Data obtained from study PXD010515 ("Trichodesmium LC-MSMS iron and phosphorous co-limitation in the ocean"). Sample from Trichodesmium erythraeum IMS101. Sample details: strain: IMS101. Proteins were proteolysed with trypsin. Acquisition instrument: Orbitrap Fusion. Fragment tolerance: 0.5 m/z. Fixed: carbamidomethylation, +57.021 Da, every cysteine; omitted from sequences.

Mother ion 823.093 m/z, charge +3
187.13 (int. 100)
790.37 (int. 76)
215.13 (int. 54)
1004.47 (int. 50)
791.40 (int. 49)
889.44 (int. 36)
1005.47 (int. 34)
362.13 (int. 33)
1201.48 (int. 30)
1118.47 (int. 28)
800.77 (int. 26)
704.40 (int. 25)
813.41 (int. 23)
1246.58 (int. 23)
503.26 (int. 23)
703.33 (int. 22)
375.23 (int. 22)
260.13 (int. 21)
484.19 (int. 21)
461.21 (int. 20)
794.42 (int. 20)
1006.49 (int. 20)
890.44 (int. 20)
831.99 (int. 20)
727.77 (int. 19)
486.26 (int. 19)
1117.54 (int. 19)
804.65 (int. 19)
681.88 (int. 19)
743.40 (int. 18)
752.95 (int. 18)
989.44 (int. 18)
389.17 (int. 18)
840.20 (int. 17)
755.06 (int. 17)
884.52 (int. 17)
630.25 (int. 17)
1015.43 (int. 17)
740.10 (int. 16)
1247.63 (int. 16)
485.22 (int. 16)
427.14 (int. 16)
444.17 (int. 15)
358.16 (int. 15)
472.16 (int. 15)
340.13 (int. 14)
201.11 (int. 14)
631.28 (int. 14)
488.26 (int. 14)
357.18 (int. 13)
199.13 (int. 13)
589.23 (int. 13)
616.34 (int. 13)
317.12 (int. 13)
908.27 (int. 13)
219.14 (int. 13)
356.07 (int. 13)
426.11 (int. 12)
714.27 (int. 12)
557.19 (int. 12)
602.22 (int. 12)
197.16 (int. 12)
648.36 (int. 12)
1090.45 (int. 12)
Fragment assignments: 187.13 [a2], 790.37 [y7], 215.13 [b2], 1004.47 [y9], 791.40 [y7 iso1], 889.44 [y8], 1005.47 [y9 iso1], 362.13 [b3], 800.77 [y15^2+], 1246.58 [y11], 503.26 [y4], 703.33 [y6], 375.23 [y3], 260.13 [y2], 461.21 [b4], 890.44 [y8 iso1], 1117.54 [y10], 1247.63 [y11 iso1], 358.16 [y3-17], 357.18 [y3-18], 616.34 [y5], 602.22 [b12-18^2+ or b6-17], 197.16 [b2-18], 1090.45 [b11-18]
Potential peptides:
- TIFVSATM[Oxidation]GPSIEIDVSSLQDLK, 99%
Modifications: oxidation on M8 | Species: Trichodesmium erythraeum | Residues the ladder does not order: T1-I2, S5-M8, G9-I12, L22-K23